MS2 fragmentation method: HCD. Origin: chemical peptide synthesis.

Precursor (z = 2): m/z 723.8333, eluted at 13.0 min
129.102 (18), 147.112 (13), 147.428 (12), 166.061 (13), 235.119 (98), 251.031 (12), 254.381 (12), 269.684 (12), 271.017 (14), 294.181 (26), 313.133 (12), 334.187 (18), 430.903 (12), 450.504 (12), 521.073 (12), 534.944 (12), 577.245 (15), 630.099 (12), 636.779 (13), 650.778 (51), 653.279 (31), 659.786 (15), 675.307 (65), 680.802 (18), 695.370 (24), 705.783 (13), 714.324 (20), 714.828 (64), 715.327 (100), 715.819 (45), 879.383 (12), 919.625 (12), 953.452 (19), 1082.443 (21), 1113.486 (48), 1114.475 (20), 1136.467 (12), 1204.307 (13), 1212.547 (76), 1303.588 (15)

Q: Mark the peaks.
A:
parent-NH3^2	715.327
b(2)	235.119
y(10)	1212.547
y(11)^2	675.307
parent-H2O^2	714.828
b(11)^2	650.778
y(9)	1113.486
y(2)	294.181
b(9)	1082.443
y(8)	953.452
b(3)	334.187
y(1)-H2O	129.102
b(10)^2	577.245
y(1)	147.112
b(10)-NH3	1136.467

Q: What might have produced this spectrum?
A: PHVC[Carbamidomethyl]NEC[Carbamidomethyl]GKAFK
How sure: 99%

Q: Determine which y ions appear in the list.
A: y1, y2, y8, y9, y10 and y11.

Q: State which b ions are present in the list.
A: b2, b3, b9, b10 and b11.